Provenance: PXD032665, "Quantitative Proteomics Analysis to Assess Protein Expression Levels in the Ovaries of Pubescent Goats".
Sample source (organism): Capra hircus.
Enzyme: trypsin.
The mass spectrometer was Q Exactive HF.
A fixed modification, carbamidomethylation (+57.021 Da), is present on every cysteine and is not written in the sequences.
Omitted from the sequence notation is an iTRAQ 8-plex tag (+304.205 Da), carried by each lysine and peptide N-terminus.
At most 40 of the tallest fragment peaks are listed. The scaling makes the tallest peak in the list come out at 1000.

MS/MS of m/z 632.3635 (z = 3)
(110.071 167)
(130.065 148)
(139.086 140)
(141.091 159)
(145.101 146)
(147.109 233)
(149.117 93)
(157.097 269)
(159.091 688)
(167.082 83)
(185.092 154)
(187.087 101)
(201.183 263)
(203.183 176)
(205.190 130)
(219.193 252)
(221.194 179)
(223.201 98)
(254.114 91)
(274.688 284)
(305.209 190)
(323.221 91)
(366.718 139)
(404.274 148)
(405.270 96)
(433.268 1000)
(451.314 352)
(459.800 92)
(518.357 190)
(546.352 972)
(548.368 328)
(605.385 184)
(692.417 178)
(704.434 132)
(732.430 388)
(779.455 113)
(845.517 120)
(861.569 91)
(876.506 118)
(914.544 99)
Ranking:
  QIWLSSPSSGPK (99%)
Modified residues: only the fixed ones
Calculated monoisotopic mass: 1894.0774 Da
Error: -4.6 ppm
Backbone bonds with an ion: 10 of 11
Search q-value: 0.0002
Peak identities:
ion	m/z
b1	433.268
b2	546.352
immonium W	159.091
b3	732.430
y1	451.314
y2	548.368
y2^2	274.688
SP-28 internal	157.097
a2	518.357
whole tag	305.209
y3	605.385
y4	692.417
SP internal	185.092
a3	704.434
b4	845.517
y6	876.506
y5	779.455
b5-18	914.544
a1	405.270
SP-18 internal	167.082